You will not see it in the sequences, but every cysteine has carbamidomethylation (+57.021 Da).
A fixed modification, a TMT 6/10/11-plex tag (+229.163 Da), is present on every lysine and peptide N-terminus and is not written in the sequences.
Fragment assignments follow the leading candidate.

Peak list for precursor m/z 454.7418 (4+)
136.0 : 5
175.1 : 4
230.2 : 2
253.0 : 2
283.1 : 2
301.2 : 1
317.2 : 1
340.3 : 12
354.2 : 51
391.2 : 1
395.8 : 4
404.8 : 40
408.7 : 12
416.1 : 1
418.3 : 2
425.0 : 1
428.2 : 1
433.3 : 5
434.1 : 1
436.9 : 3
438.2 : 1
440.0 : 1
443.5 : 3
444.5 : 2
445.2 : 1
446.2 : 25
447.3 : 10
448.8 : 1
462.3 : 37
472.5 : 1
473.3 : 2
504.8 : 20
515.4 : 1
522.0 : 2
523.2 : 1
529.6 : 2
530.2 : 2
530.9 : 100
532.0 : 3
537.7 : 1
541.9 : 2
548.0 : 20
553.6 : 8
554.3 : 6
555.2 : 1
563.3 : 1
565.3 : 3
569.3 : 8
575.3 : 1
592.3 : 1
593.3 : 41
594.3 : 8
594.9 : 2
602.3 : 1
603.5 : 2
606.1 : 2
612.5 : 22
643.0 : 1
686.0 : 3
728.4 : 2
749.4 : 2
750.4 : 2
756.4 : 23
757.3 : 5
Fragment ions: 530.9 = y_6^2 | 354.2 = y_6^3 | 593.3 = b_3 | 404.8 = y_4^2 | 462.3 = y_5^2 | 446.2 = b_2 | 756.4 = b_4 | 612.5 = y_7^2 | 548.0 = b_9^3 | 504.8 = b_6^2 | 340.3 = y_3^2 | 408.7 = y_7^3 | 594.3 = b_3 isotope | 569.3 = b_7^2 | 757.3 = b_4 isotope | 136.0 = Y immonium | 175.1 = y_1 | 686.0 = y_8^2 | 565.3 = a_3 | 418.3 = a_2 | 728.4 = a_4
Candidates, best first:
- SEFYHDEFKR | 0.99
PTMs: only the fixed ones
Monoisotopic mass: 1814.9357 Da
Precursor error: +1.3 ppm
Cleavages seen: 7 of 9
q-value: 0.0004
Organism: Homo sapiens
Order taken from the database: S1-E2, F8-K9

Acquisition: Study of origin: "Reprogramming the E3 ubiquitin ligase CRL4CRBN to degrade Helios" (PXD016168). Material from Homo sapiens was analysed. Sample conditions: run type: fraction series; strain: Jurkat; material: cells; health: T-cell acute lymphoblastic leukemia cell line; time: 4 hours; tmt channels: vehicle (DMSO) x3, ALV1 1 µM, ALV2 1 µM; fraction: 2. Enzyme used for proteolysis: trypsin. The measurements used Orbitrap Fusion Lumos as the mass spectrometer and CID for fragmentation. Fragment masses are of low resolution, good to about 0.5 m/z.